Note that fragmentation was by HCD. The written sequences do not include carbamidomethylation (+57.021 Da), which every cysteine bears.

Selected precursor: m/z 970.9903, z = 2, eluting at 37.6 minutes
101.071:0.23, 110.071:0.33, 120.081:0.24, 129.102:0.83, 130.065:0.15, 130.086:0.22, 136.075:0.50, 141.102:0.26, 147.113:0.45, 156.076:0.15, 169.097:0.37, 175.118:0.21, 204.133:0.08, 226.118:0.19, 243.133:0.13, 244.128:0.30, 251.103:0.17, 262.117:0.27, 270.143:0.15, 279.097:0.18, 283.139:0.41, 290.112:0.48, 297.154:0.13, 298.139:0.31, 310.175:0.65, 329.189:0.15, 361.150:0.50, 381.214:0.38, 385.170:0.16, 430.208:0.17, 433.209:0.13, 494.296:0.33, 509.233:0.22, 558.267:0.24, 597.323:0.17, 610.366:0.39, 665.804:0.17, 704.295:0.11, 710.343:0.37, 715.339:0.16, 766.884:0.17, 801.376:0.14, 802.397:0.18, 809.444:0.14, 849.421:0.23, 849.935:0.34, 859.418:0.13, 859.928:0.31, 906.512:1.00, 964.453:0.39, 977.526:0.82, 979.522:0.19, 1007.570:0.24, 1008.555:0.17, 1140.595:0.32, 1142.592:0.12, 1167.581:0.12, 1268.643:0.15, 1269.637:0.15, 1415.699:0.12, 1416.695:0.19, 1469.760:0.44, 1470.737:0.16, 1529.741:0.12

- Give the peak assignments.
  147.113 = y1 +K, 310.175 = y2 +Y, 381.214 = y3 +A, 494.296 = y4 +L, 809.444 = y7 +ESV, 977.526 = y9 +PA, 1140.595 = y10 +Y, 1268.643 = y11 +Q, 1415.699 = y12 +F, 1529.741 = y13 +N, 849.421 = y15(2+) +PA, 244.128 = b2 +KD, 801.376 = b7, 964.453 = b8 +Y, 129.102 = y1-H2O, 130.086 = y1-NH3, 226.118 = b2-H2O, 509.233 = b5-NH3, 558.267 = b10-NH3(2+), 665.804 = b12-H2O(2+), 715.339 = b13-H2O(2+), 283.139 = int. PAN, 298.139 = int. PAE, 385.170 = int. PAES, 430.208 = int. PANF, 597.323 = int. PAESVL, 101.071 = immonium Q, 120.081 = immonium F, 136.075 = immonium Y, 1269.637 = y11 isotope, 1416.695 = y12 isotope

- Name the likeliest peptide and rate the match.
  KDPANFQYPAESVLAYK
Confidence: confident
Other candidates: none found

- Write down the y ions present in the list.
  y1, y2, y3, y4, y7, y9, y10, y11, y12, y13 and y15.

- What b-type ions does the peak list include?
  b2, b7 and b8.

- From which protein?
  NAD(P)H dehydrogenase [quinone] 1 (NQO1, P15559), residues 61 to 77.